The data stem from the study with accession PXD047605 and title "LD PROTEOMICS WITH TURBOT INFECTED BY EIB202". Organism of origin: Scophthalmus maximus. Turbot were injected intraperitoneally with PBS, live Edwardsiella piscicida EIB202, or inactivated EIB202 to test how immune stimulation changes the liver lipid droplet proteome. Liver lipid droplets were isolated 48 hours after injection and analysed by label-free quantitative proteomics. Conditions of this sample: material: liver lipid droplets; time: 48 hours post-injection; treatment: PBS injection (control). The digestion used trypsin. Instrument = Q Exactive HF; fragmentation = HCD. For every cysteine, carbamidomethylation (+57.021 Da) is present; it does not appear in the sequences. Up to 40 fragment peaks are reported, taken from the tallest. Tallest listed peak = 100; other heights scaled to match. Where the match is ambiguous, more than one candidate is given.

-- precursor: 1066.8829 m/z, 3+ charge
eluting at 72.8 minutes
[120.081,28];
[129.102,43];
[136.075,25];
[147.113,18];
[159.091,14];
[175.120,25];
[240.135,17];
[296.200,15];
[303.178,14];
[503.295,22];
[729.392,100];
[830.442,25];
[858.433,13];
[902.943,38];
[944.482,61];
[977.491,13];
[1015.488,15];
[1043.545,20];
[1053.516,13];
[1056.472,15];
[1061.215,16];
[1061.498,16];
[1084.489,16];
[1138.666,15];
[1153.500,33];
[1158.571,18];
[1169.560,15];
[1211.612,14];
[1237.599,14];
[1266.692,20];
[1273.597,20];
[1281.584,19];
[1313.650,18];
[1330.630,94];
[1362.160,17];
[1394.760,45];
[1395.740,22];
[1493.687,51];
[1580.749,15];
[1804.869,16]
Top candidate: EKPWVIGTLLEQPTLYGDDVNTPESLQR
Match probability: 90%
Chemical formula: C143H224N36O47 | Monoisotopic mass: 3197.6245 Da | Backbone bonds with an ion: 13 of 27 | Neutral mass: 3197.627 Da | Order not shown by the fragments: E1-E11, P13-L15, P23-E24, S25-L26
Assignments:
729.392 y6
1330.630 y12
944.482 y8
1493.687 y13
1394.760 b12
902.943 y16^2
136.075 immonium Y
175.120 y1
830.442 y7
503.295 y4
1266.692 b11
1273.597 y11
1043.545 y9
1158.571 y10
240.135 b2-18
1061.215 p-17^3
1804.869 y16
303.178 y2
159.091 immonium W